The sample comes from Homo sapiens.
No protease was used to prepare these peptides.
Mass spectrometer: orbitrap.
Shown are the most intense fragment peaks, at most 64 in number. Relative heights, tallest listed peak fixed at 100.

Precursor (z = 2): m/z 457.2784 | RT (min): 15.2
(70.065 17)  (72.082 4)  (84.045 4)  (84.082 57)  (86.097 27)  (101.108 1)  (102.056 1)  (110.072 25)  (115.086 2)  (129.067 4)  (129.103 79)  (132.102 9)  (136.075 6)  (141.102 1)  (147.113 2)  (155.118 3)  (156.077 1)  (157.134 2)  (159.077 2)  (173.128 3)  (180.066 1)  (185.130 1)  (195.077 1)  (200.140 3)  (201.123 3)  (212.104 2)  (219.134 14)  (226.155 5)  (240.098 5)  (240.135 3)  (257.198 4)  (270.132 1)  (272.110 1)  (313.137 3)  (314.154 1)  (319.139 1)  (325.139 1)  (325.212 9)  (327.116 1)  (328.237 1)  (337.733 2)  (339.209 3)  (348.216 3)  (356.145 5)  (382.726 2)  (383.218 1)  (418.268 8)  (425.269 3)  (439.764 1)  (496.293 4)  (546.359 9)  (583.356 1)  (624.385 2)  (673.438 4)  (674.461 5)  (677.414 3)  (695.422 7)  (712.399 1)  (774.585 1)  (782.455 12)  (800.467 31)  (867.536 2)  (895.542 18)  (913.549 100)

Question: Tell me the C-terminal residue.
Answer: Leucine or isoleucine, i.e. L/I.

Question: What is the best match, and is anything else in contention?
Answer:
- (-17.03)-QQKKKASL, 99%

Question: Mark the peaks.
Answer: 132.102 (y1 +L), 219.134 (y2 +S), 418.268 (y4 +KA), 546.359 (y5 +K), 674.461 (y6 +K), 337.733 (y6^2+), 240.098 (b2 +(-17.03)-QQ), 496.293 (b4 +KK), 624.385 (b5 +K), 695.422 (b6 +A), 348.216 (b6^2+), 782.455 (b7 +S), 201.123 (y2-H2O), 240.135 (b4-NH3^2+), 677.414 (b6-H2O), 339.209 (b6-H2O^2+), 382.726 (b7-H2O^2+), 383.218 (b7-NH3^2+), 84.045 (a1), 212.104 (a2), 913.549 (p), 328.237 (KKA internal), 84.082 (immonium K-NH3), 86.097 (immonium L/I), 101.108 (immonium K)

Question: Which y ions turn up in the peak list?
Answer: y1, y2, y4, y5 and y6.

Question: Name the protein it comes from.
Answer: Ubiquitin-associated protein 2-like (UBAP2L, Q14157), residues 487 to 494.